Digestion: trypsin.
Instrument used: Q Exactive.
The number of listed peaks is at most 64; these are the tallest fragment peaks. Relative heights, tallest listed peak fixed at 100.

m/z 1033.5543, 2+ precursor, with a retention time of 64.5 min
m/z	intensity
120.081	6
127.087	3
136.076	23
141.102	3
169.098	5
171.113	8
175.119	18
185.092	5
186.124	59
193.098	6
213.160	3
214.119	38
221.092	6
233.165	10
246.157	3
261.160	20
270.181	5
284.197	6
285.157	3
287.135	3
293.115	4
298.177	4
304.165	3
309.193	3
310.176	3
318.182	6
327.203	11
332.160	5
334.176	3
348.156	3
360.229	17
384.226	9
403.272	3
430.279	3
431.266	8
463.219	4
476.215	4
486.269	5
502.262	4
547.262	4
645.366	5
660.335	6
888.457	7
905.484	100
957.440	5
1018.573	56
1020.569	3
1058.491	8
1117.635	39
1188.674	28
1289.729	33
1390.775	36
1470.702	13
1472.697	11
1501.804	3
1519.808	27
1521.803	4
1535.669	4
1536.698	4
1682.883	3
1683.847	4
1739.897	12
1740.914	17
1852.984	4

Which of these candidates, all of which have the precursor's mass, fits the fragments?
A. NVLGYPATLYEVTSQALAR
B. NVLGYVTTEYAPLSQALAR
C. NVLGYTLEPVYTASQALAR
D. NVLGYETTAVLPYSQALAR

Candidate D, NVLGYETTAVLPYSQALAR. Number of matched b and y ions: 11 for A, 11 for B, 11 for C and 17 for D.

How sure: 0.99
Interpreted peaks: y1 at 175.12, y2 at 246.16, y4 at 430.28, y6 at 645.37, y8 at 905.48, y9 at 1018.57, y10 at 1117.64, y11 at 1188.67, y12 at 1289.73, y13 at 1390.78, y14 at 1519.81, y15 at 1682.88, y16 at 1739.90, y17 at 1852.98, b2 at 214.12, b3 at 327.20, b4 at 384.23, y8-NH3 at 888.46, y14-H2O at 1501.80, b3-H2O at 309.19, b3-NH3 at 310.18, a2 at 186.12, LG internal at 171.11, GY-CO internal at 193.10, VL internal at 213.16, GY internal at 221.09, VLG internal at 270.18, AVL internal at 284.20, SQA internal at 287.14, YE internal at 293.12, LGY internal at 334.18, PYS internal at 348.16, LGYE internal at 463.22, PYSQ internal at 476.22, PYSQAL internal at 660.34, Y immonium at 136.08, y16 isotope at 1740.91